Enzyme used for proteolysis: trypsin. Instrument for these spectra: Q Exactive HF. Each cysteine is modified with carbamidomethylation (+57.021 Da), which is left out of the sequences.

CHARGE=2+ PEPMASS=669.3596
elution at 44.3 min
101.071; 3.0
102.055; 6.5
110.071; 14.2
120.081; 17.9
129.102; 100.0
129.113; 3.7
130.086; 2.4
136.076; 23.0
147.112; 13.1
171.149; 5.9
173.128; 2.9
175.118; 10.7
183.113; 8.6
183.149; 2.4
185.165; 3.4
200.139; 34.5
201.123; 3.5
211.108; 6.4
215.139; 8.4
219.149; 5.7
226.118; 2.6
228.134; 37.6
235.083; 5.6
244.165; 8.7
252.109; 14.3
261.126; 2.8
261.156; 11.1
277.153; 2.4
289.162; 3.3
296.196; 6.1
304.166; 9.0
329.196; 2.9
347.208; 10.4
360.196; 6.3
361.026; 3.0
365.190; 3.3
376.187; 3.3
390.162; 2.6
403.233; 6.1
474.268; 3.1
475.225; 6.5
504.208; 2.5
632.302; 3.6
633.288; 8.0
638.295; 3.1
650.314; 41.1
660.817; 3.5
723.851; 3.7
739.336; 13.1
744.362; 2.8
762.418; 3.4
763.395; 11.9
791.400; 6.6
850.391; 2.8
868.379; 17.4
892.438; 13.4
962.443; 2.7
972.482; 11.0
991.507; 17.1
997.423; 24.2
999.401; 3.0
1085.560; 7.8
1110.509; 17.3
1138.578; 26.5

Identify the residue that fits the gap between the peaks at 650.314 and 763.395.
The separation is 113.081, consistent with leucine or isoleucine (L/I) at residue mass 113.084.

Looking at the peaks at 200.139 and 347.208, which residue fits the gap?
A residue mass of 147.068, that of phenylalanine (F), matches the observed gap of 147.069.

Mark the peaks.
{"147.112": "y1", "261.156": "y2", "650.314": "y5", "763.395": "y6", "892.438": "y7", "991.507": "y8", "1138.578": "y9", "200.139": "b2", "347.208": "b3", "129.102": "y1-H2O", "130.086": "y1-NH3", "632.302": "y5-H2O", "633.288": "y5-NH3", "183.113": "b2-NH3", "329.196": "b3-H2O", "376.187": "int. FVE", "390.162": "int. PYE", "504.208": "int. PYEN", "102.055": "imm(E)", "120.081": "imm(F)", "136.076": "imm(Y)"}

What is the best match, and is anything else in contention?
1. AKFVELPYENK: 0.99
Likely also present: LNIEETYDANR (2+, m/z 669.32): y1 175.118, b2 228.134, y2 289.162, y3 360.196, y4 475.225, y6 739.336, y7 868.379, y8 997.423, y9 1110.509